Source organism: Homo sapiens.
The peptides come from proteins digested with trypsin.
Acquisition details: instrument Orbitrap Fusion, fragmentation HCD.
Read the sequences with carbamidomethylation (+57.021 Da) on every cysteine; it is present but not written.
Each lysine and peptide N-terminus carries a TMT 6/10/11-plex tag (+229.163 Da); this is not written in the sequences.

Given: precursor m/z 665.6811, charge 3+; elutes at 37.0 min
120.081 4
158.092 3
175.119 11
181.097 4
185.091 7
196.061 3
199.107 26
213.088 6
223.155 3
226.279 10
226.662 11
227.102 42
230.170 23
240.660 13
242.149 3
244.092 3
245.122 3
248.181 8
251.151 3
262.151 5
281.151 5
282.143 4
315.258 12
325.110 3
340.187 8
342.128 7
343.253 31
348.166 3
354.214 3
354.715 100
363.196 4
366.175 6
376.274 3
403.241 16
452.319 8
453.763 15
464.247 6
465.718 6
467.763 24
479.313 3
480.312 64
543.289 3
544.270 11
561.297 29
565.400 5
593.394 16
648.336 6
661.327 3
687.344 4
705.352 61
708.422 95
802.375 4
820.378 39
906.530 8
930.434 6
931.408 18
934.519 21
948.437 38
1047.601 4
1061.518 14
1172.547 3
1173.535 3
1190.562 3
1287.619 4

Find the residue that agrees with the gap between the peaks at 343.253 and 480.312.
Gap 137.059: histidine (H), residue mass 137.059.

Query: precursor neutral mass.
First m/z − 1.00728, then × 3: 1994.021 Da.

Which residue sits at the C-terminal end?
That is arginine (R).

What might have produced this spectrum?
IHIDPEIQDGSPTTSR
Confidence: 0.99

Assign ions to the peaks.
m/z 158.09: y1-NH3
m/z 175.12: y1
m/z 181.10: int PT-H2O
m/z 185.09: int SP
m/z 199.11: int PT
m/z 213.09: int DP
m/z 223.16: int HI-CO
m/z 227.10: int PE
m/z 230.17: whole tag
m/z 240.66: b2++
m/z 242.15: int IQ
m/z 244.09: int QD
m/z 245.12: y2-NH3
m/z 251.15: int HI
m/z 262.15: y2
m/z 281.15: y5++
m/z 315.26: a1
m/z 340.19: int PEI
m/z 342.13: int DPE
m/z 343.25: b1
m/z 354.72: b4++
m/z 363.20: y3
m/z 366.18: int HID
m/z 403.24: b5++
m/z 452.32: a2
m/z 464.25: y4
m/z 465.72: y9-H2O++
m/z 467.76: b6++
m/z 480.31: b2
m/z 543.29: y5-H2O
m/z 544.27: y5-NH3
m/z 561.30: y5
m/z 565.40: a3
m/z 593.39: b3
m/z 648.34: y6
m/z 687.34: y7-H2O
m/z 705.35: y7
m/z 708.42: b4
m/z 802.38: y8-H2O
m/z 820.38: y8
m/z 930.43: y9-H2O
m/z 931.41: y9-NH3
m/z 934.52: b6
m/z 948.44: y9
m/z 1047.60: b7
m/z 1061.52: y10
m/z 1172.55: y11-H2O
m/z 1173.54: y11-NH3
m/z 1190.56: y11
m/z 1287.62: y12

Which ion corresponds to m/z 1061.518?
For m/z 1061.518, the assignment is y10: the last 10 residues (IQDGSPTTSR), charge 1+.

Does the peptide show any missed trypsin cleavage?
It has none.